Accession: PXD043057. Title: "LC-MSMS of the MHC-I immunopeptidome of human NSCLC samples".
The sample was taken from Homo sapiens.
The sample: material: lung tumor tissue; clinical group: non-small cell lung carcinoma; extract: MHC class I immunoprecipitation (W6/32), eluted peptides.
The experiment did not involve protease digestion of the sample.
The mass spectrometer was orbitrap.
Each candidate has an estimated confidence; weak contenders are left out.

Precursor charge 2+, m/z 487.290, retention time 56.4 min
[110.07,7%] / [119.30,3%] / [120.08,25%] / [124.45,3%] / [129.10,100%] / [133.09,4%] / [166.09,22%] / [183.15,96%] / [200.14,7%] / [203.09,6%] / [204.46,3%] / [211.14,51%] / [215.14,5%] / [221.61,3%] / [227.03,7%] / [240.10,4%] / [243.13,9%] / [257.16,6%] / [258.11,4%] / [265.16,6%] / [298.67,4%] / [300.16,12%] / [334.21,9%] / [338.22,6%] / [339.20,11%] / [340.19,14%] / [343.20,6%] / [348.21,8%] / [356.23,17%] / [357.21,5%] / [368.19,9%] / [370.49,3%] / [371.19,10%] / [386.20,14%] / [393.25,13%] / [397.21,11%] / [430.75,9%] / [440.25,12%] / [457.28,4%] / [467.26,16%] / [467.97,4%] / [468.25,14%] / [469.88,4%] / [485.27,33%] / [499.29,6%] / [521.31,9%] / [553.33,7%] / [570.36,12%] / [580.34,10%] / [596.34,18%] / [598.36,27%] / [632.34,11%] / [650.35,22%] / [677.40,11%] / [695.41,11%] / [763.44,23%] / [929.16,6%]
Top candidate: LPLEGAKVF [near certain, 99%]
Molecular formula: C47H76N10O12
Monoisotopic mass: 972.5644 Da
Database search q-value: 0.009
Protein: E3 ubiquitin-protein ligase CBL-B (CBLB, Q13191)
Position in protein: 647-655
Organism: Homo sapiens
Measured neutral mass: 972.565 Da
Stretches of unproven order: G5-A6
Assigned peaks: 166.09 = y1; 265.16 = y2; 393.25 = y3; 521.31 = y5; 650.35 = y6; 763.44 = y7; 430.75 = y8^2+; 211.14 = b2; 632.34 = y6-18; 183.15 = a2; 240.10 = internal EGA-18; 257.16 = internal GAK; 258.11 = internal EGA; 300.16 = internal LEG; 340.19 = internal PLE; 356.23 = internal GAKV; 371.19 = internal LEGA; 386.20 = internal EGAK; 397.21 = internal PLEG; 468.25 = internal PLEGA; 596.34 = internal PLEGAK; 120.08 = imm F